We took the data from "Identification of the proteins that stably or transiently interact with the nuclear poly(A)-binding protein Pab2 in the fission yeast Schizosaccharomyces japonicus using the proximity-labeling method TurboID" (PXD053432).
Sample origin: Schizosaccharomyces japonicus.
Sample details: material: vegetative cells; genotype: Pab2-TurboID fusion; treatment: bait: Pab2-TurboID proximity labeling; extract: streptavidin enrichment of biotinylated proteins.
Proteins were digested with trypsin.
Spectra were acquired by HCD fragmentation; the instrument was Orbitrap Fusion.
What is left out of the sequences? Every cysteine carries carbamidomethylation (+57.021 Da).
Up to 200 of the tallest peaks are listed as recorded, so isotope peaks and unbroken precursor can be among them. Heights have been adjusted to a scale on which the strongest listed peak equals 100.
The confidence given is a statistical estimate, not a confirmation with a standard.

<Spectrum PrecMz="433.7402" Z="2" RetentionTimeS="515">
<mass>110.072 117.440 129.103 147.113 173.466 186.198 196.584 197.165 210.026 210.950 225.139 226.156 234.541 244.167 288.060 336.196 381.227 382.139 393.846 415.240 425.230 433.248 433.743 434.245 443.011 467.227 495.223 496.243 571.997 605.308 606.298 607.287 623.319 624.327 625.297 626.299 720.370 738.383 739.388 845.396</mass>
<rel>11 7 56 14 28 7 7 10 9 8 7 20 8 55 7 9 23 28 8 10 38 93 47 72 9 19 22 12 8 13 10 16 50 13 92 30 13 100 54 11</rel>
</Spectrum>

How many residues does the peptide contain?
The peptide is 7 residues long.

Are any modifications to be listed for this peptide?
No, none to report.

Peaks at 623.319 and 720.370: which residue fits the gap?
A residue mass of 97.053, that of proline (P), matches the observed gap of 97.051.

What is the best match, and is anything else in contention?
KIEDHPK
How sure: firm, 99%

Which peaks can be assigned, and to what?
110.072 = imm(H); 129.103 = y1-H2O; 147.113 = y1; 226.156 = y2-H2O; 244.167 = y2; 381.227 = y3; 382.139 = int. EDH; 425.230 = parent-NH3++; 433.743 = parent++; 495.223 = int. IEDH; 605.308 = b5-H2O; 606.298 = b5-NH3; 607.287 = y5-H2O; 623.319 = b5; 624.327 = b5 isotope; 625.297 = y5; 626.299 = y5 isotope; 720.370 = b6; 738.383 = y6; 739.388 = y6 isotope

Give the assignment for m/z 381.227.
You are looking at y3 at m/z 381.227, which corresponds to the last 3 residues (HPK), charge 1+.